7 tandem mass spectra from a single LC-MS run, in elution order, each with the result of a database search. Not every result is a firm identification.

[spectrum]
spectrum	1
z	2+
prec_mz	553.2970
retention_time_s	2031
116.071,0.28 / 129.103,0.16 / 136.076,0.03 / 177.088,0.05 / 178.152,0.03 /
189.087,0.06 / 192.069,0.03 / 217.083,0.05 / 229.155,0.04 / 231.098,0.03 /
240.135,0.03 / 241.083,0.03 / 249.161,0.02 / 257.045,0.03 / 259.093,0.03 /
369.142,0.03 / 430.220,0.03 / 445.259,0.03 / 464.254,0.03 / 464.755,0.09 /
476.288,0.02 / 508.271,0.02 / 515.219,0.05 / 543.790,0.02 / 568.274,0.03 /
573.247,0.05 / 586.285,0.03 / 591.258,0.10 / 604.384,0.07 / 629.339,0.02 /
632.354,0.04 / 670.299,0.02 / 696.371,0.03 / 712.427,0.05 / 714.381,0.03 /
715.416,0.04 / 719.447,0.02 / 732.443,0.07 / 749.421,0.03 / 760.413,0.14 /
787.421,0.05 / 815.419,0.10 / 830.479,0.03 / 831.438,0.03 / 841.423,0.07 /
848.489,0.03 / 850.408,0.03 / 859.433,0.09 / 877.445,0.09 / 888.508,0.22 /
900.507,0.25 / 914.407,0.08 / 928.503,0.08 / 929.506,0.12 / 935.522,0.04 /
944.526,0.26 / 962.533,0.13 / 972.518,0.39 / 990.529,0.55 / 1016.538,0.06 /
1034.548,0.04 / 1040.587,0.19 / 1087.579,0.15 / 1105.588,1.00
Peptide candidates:
- EEQKAKYLP [secure]
Mass error: -1.9 ppm
Share of listed intensity explained: 49%
Backbone bonds with an ion: 6 of 8
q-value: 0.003
Neutral mass: 1104.579 Da
Interpreted peaks:
1105.588 → prec
990.529 → b8
972.518 → b8-H2O
116.071 → y1
962.533 → a8
877.445 → b7
859.433 → b7-H2O
229.155 → y2
696.371 → b6-H2O
430.220 → b7-H2O++
568.274 → b5-H2O
714.381 → b6
231.098 → a2
136.076 → imm Y
241.083 → b2-H2O
369.142 → b3-H2O
586.285 → b5
830.479 → y7-NH3
259.093 → b2
719.447 → y6
476.288 → int. AKYL

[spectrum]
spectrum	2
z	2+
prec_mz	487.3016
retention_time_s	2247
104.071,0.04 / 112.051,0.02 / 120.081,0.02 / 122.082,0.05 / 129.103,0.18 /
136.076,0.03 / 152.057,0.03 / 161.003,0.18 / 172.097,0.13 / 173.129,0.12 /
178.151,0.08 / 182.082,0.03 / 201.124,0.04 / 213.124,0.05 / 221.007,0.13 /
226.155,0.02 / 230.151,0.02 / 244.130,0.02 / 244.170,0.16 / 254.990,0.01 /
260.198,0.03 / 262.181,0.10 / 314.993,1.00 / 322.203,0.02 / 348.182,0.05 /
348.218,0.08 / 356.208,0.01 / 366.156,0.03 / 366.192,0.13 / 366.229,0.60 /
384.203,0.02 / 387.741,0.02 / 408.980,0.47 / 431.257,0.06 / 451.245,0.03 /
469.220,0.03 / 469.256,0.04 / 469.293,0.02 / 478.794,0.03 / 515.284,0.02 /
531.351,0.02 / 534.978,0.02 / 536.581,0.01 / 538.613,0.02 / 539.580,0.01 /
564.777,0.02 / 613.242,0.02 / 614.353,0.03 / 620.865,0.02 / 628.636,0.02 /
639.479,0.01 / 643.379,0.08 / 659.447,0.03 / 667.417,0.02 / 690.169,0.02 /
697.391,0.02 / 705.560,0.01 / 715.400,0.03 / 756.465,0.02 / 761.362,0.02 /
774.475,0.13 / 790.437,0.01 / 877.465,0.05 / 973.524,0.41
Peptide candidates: none found
Neutral mass: 972.589 Da

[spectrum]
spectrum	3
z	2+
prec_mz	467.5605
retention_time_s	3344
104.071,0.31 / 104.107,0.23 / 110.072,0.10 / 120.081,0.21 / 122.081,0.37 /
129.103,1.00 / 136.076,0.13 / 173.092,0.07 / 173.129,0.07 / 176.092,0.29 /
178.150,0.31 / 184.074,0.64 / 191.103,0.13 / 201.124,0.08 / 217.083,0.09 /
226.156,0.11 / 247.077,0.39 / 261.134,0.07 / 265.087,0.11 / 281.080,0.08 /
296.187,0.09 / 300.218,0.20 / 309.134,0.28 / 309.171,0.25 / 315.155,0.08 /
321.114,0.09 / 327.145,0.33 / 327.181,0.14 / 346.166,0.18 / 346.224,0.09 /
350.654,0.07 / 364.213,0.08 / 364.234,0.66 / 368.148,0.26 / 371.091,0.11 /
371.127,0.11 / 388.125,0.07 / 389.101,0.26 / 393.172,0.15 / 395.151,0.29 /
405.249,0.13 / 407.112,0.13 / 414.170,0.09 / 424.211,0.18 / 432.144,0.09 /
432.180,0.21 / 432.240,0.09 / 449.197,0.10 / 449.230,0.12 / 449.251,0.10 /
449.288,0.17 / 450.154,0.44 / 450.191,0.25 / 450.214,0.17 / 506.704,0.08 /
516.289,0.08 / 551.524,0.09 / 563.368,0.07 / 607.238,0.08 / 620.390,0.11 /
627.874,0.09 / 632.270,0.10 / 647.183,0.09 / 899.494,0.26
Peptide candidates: no peptide assigned
Neutral mass: 933.106 Da

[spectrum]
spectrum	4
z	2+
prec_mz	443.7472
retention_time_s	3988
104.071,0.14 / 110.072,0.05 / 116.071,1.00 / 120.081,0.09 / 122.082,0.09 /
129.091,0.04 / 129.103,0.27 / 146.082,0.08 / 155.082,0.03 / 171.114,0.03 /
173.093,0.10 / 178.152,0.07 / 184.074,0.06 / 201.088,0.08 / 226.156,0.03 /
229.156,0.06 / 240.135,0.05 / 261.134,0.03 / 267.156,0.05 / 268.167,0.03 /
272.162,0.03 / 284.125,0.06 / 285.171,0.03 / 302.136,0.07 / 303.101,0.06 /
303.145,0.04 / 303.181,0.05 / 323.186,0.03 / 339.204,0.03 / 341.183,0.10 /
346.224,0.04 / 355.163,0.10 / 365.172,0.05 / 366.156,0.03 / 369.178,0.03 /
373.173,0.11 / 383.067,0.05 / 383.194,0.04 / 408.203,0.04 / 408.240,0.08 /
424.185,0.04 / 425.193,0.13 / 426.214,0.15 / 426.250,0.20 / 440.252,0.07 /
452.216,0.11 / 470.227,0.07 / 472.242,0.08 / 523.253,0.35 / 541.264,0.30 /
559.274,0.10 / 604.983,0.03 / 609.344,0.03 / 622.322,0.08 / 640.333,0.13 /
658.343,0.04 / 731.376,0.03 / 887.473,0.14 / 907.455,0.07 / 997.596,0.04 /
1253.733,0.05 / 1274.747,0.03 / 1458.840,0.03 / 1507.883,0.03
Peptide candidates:
- AETAVSVIP [secure]
Mass error: -1.0 ppm
Share of listed intensity explained: 39%
Backbone bonds with an ion: 7 of 8
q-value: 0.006
Neutral mass: 885.480 Da
Interpreted peaks:
116.071 → y1
541.264 → b6-H2O
640.333 → b7-H2O
373.173 → b4
355.163 → b4-H2O
173.093 → a2
559.274 → b6
472.242 → b5
201.088 → b2
302.136 → b3
284.125 → b3-H2O
229.156 → y2
658.343 → b7
272.162 → int. TAV

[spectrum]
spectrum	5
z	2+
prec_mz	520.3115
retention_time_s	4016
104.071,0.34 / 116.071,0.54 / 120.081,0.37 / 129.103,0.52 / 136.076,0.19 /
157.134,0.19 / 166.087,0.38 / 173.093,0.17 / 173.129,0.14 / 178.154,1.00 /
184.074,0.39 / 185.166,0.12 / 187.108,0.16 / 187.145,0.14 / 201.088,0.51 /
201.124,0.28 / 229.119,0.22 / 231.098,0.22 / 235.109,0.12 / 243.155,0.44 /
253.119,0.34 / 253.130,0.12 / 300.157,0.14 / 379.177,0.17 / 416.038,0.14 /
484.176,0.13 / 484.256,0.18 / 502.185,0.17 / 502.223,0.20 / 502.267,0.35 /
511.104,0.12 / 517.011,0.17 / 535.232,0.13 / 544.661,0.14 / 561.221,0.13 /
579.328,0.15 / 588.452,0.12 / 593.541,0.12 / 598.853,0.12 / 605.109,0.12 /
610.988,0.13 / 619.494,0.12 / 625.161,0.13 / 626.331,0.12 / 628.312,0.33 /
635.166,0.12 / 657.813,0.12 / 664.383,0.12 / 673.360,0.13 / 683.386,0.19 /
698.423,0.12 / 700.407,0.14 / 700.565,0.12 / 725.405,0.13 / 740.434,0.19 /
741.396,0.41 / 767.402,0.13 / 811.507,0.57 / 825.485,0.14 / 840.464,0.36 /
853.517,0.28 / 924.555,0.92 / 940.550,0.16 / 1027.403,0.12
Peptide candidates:
- VELERILAP [secure]
Mass error: +1.1 ppm
Share of listed intensity explained: 23%
Backbone bonds with an ion: 6 of 8
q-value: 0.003
Neutral mass: 1038.608 Da
Interpreted peaks:
924.555 → b8
811.507 → y7
116.071 → y1
201.124 → a2
853.517 → b7
229.119 → b2
740.434 → b6
940.550 → y8
187.108 → y2
698.423 → y6

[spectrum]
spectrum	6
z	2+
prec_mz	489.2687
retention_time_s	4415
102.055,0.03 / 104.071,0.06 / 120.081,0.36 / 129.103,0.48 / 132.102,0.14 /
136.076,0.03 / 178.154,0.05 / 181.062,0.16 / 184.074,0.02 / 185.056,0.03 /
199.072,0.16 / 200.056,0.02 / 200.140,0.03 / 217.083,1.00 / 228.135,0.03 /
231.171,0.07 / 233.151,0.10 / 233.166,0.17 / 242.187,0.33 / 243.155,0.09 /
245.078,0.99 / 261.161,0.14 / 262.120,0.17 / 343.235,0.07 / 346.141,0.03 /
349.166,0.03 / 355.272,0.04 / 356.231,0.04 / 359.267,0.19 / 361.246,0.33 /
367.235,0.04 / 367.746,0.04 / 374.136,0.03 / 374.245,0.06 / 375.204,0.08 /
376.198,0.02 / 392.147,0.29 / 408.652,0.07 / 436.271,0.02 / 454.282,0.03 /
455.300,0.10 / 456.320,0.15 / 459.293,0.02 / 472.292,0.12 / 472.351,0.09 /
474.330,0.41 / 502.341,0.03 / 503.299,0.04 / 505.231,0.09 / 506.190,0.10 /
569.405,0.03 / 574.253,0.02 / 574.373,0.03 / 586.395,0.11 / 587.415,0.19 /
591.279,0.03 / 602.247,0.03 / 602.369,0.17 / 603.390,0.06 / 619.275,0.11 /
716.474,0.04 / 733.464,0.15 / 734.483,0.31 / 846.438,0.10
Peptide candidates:
- DEFNIKVL [probable]
Mass error: -0.1 ppm
Share of listed intensity explained: 54%
Backbone bonds with an ion: 6 of 7
Neutral mass: 976.523 Da
Interpreted peaks:
217.083 → a2
245.078 → b2
120.081 → imm F
242.187 → int. IK
392.147 → b3
359.267 → y3
262.120 → int. FN
733.464 → y6
132.102 → y1
586.395 → y5
619.275 → b5
846.438 → b7
455.300 → int. NIKV
506.190 → b4
472.351 → y4
375.204 → int. FNI
231.171 → y2
503.299 → int. FNIK
356.231 → int. NIK
367.235 → y6++
200.140 → int. NI-CO
591.279 → a5
228.135 → int. NI
102.055 → imm E
374.136 → b3-H2O
602.247 → b5-NH3

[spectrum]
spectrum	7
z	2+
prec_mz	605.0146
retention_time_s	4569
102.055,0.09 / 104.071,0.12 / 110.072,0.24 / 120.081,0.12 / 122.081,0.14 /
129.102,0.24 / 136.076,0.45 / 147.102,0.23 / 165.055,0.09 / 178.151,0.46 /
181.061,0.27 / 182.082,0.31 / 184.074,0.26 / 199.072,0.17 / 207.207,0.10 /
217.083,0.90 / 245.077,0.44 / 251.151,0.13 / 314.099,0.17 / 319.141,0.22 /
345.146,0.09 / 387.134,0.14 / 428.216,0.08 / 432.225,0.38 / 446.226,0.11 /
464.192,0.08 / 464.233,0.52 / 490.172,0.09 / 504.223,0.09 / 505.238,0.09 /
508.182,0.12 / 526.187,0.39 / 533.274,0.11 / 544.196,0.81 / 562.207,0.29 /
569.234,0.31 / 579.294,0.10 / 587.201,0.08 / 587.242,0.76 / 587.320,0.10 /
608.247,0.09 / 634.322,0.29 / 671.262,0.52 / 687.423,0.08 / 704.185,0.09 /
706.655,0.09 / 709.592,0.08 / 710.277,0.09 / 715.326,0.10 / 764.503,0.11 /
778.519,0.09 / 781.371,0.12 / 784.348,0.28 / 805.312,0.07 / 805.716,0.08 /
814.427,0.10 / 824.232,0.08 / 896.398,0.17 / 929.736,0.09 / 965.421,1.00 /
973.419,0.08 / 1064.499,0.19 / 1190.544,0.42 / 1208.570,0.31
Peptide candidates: no reliable match
Neutral mass: 1208.015 Da

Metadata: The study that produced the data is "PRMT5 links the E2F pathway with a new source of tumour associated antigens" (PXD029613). The sample under study is from Homo sapiens. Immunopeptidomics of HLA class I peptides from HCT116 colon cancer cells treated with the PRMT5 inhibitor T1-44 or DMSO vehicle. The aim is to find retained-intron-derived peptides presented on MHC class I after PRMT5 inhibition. The sample: strain: HCT116; material: colon cancer cells. Protease: none. Instrument for these spectra: Orbitrap Fusion Lumos.